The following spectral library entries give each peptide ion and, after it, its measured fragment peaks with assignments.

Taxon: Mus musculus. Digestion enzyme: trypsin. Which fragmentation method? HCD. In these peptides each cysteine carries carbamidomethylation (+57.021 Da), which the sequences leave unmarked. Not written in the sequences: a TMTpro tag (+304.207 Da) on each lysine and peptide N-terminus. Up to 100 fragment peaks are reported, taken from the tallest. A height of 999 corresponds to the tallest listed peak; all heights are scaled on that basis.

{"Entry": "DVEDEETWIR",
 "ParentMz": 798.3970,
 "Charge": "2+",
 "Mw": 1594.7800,
 "mz": [136.076,156.113,158.092,159.092,159.408,159.519,175.119,175.125,179.170,226.119,230.170,232.177,233.180,271.177,272.176,288.134,288.203,305.214,314.182,321.208,331.210,342.130,348.256,374.120,376.252,418.299,420.241,451.321,457.257,473.710,489.336,519.309,531.325,561.761,575.329,597.273,619.337,632.791,634.374,635.376,648.351,668.313,704.372,717.390,727.380,733.418,748.380,763.378,770.446,776.386,789.393,815.402,833.413,848.430,879.423,879.503,892.422,948.442,950.456,961.568,977.468,980.469,993.471,1021.465,1065.484,1077.483,1104.503,1105.527,1122.509,1152.514,1158.557,1176.557,1265.595,1274.558,1280.594,1290.589,1291.588,1308.590,1322.622,1345.591,1363.620,1366.511,1366.631,1416.637,1417.634,1420.636,1421.660,1433.665,1434.656,1435.655,1437.664,1438.669,1439.672,1440.676,1461.656,1462.653,1463.653,1464.652,1467.666,1469.673],
 "int": [39,20,65,206,23,32,339,19,16,16,72,40,50,51,31,16,32,43,23,66,18,24,19,20,38,20,300,49,33,16,54,60,322,24,173,27,50,46,47,117,57,16,120,27,25,23,70,225,91,43,153,31,387,73,31,25,93,126,27,17,26,18,26,142,157,51,97,30,132,17,17,539,17,34,27,18,66,40,21,19,69,22,103,45,109,27,93,258,674,999,336,405,438,487,23,33,39,50,42,20],
 "label": ["","","y1-NH3","imm(W)","","","y1","","","","","","","y2-NH3","","","y2","cleaved tag","","","","","","int EDE","","","b1","","y3-NH3","","","b2","","","y4","","","","","","b3","","y5","","","","","b4","","","precursor-H2O++","y6-H2O","y6","","","","b5","y7","","","","","a6","b6","","y8","b7-H2O","","b7","","","y9","","","a8","b8-H2O","","b8","","","","","","","","","","","","","","","","","","","","","",""]}
Probability: 0.99

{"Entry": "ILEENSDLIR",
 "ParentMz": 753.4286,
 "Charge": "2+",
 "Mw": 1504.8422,
 "mz": [120.952,122.842,149.414,149.525,149.636,149.748,149.860,149.971,150.083,156.077,156.113,158.092,175.119,188.359,199.180,202.082,227.175,230.170,232.177,233.180,271.176,288.203,305.214,317.109,384.260,390.303,401.287,418.298,428.141,451.320,486.770,495.775,498.302,499.288,516.315,531.383,544.283,544.775,553.289,603.347,632.432,660.425,688.278,691.388,700.363,717.388,732.417,744.422,761.472,789.468,801.363,804.473,828.419,846.431,903.510,975.474,990.542,1087.560,1088.557,1105.569,1201.640,1218.655,1255.658,1258.663,1273.678,1276.688,1326.695,1327.691,1330.699,1331.734,1332.714,1333.706,1343.718,1344.714,1345.714,1348.724,1350.733,1372.712,1373.711,1374.713,1378.728],
 "int": [16,16,29,40,12,10,15,10,13,27,20,37,280,11,26,11,13,43,15,36,55,29,60,12,19,88,398,259,10,11,18,10,12,18,22,98,14,23,11,26,11,133,14,24,37,137,12,92,12,111,12,29,19,144,41,100,20,15,376,357,76,116,12,12,60,62,26,95,34,69,33,39,146,669,999,341,375,23,36,65,22],
 "label": ["","","","","","","","","","","","y1-NH3","y1","","int LI-CO","int NS","int LI","","","","y2-NH3","y2","cleaved tag","int NSD","y3-NH3","a1","y3","b1","","","","","y4-H2O","y4-NH3","y4","b2","","","","y5","a3","b3","","","y6-NH3","y6","","precursor-H2O++","a4","b4","","","y7-H2O","y7","b5","y8","b6","b7-H2O","y9","b7","","b8","","","","","","","","b9","","","","","","","","","","",""]}
Probability: 0.99